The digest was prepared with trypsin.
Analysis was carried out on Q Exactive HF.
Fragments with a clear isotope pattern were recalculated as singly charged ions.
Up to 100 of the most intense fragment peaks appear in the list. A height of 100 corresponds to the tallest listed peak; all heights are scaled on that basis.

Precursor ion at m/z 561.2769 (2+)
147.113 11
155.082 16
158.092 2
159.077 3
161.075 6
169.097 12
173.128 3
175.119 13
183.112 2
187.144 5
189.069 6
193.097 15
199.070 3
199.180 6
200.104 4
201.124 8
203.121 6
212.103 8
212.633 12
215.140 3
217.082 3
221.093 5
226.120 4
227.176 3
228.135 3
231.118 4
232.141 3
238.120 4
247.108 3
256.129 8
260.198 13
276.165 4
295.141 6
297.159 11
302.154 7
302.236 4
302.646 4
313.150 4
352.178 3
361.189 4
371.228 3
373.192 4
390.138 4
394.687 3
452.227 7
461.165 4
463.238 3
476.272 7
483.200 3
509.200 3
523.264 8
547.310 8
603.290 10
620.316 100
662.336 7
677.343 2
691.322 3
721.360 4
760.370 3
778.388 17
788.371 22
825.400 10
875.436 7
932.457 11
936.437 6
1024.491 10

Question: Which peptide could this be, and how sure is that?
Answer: PAQYDASELK (prob. 0.99)

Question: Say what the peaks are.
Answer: 147.113 [y1], 260.198 [y2], 476.272 [y4], 547.310 [y5], 662.336 [y6], 825.400 [y7], 1024.491 [y9], 169.097 [b2], 297.159 [b3], 371.228 [y3-H2O], 936.437 [y8-NH3]

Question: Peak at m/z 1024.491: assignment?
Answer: The peak at m/z 1024.491 is assigned to y9, which represents the last 9 residues (AQYDASELK), charge 1+.